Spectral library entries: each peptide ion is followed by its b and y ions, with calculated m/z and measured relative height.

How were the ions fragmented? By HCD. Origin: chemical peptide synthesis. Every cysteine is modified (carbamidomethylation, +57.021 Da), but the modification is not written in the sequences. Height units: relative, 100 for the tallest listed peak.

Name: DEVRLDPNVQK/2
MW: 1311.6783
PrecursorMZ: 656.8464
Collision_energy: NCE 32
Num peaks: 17
147.113 14 y1
245.077 7 b2
275.171 13 y2
364.682 2 b6(2+)
374.240 8 y3
413.209 3 b7(2+)
470.230 7 b8(2+)
519.764 8 b9(2+)
534.812 10 y9(2+)
585.336 48 y5
599.333 5 y10(2+)
613.330 7 b5
728.357 100 b6
825.410 5 b7
939.453 56 b8
1038.521 31 b9
1166.580 15 b10

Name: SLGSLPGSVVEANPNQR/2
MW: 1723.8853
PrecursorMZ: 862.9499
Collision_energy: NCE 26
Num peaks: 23
175.119 2 y1
201.123 6 b2
258.145 6 b3
345.177 17 b4
458.261 18 b5
514.273 21 y4
555.314 1 b6
628.316 13 y5
634.323 83 y12(2+)
690.865 11 y13(2+)
699.367 14 b8
762.892 2 y15(2+)
798.436 3 b9
828.396 18 y7
897.504 2 b10
927.464 24 y8
1026.547 9 b11
1097.584 1 b12
1113.565 5 y10
1170.586 7 y11
1211.627 2 b13
1267.639 100 y12
1380.723 2 y13

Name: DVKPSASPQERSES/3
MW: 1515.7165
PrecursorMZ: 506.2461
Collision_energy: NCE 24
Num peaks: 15
106.050 5 y1
215.103 5 b2
343.179 6 b7(2+)
416.693 100 y7(2+)
460.209 9 y8(2+)
478.226 3 y4
587.770 4 y11(2+)
598.320 24 b6
607.268 19 y5
641.823 3 b12(2+)
651.818 8 y12(2+)
685.352 32 b7
706.344 9 b13(2+)
735.327 15 y6
832.380 26 y7